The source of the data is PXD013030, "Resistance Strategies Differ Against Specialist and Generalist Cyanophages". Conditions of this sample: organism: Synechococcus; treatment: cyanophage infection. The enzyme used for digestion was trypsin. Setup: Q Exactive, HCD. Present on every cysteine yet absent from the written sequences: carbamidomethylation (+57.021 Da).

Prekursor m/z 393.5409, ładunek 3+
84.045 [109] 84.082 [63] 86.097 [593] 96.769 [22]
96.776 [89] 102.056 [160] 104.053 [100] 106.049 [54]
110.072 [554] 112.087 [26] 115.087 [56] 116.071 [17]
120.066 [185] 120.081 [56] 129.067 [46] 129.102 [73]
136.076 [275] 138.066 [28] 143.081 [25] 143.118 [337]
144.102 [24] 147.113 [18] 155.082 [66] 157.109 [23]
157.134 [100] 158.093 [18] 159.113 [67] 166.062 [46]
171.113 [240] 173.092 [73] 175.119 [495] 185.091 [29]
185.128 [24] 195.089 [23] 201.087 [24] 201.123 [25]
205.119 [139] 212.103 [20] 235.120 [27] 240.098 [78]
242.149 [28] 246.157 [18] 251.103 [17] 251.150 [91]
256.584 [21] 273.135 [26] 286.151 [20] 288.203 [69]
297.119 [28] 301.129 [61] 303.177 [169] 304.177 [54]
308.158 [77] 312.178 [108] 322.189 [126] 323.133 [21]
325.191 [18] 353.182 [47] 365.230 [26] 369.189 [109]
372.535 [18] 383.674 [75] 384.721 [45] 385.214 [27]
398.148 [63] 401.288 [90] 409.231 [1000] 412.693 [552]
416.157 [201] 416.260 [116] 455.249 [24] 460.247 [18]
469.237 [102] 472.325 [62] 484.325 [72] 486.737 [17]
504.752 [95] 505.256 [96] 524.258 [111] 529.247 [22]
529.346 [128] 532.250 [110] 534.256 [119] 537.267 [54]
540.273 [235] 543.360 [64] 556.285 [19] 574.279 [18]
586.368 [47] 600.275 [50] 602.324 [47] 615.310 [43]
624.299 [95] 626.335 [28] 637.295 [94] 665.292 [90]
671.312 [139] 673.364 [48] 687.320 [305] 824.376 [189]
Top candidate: VAAIHYDPHR
Estimated confidence: 99%
Mods: none
Chemical formula: C53H79N17O14
Precursor error: +1.4 ppm
Bonds covered: 9 of 9
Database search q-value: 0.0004
Matched peaks:
175.119	y1
312.178	y2
409.231	y3
205.119	y3++
524.258	y4
687.320	y5
824.376	y6
412.693	y6++
469.237	y7++
504.752	y8++
540.273	y9++
171.113	b2
242.149	b3
157.109	y1-H2O
158.093	y1-NH3
143.118	a2
115.087	internal AA-CO
143.081	internal AA
157.134	internal AI-CO
185.128	internal AI
235.120	internal PH
251.150	internal IH
273.135	internal HY-CO
301.129	internal HY
322.189	internal AIH
416.157	internal HYD
86.097	immonium L/I
110.072	immonium H
112.087	immonium R-NH3
136.076	immonium Y
505.256	y8++ 13C